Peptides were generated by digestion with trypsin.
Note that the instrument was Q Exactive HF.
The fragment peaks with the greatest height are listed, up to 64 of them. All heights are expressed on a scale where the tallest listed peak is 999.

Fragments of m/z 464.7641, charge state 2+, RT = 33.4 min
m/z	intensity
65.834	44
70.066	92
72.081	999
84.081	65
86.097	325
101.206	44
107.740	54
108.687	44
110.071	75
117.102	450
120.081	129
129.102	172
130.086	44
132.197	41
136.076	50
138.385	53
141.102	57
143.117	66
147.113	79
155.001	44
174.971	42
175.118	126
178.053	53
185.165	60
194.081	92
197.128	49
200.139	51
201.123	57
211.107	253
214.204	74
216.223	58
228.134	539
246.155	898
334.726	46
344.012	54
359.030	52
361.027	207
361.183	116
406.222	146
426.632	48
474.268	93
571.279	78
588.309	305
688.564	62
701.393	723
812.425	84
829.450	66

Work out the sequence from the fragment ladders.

The precursor appears at m/z 464.7641 with charge 2+; its neutral mass is 927.514 Da.

Beginning at water plus a proton (19.018), read the y ions from the C-terminus:
y1 175.118: +156.100 = R
y2 246.155: +71.037 = A
y3 361.183: +115.028 = D
y4 474.268: +113.085 = L/I
y5 588.309: +114.041 = N
y6 701.393: +113.084 = L/I
y7 829.450: +128.057 = Q
Last y -> MH+ (whole peptide): 99.07 = V

The sequence assigned to this spectrum is VQLNLDAR, and its computed mass is 927.514 Da. The masses do not tell L from I, so that choice is not read from the ladders.

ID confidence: 0.99
Fragment ions: 72.081 -> imm V | 86.097 -> imm L/I | 175.118 -> y1+ | 200.139 -> a2+ | 211.107 -> b2-NH3+ | 228.134 -> b2+ | 246.155 -> y2+ | 361.183 -> y3+ | 406.222 -> y7-H2O++ | 474.268 -> y4+ | 571.279 -> y5-NH3+ | 588.309 -> y5+ | 701.393 -> y6+ | 812.425 -> y7-NH3+ | 829.450 -> y7+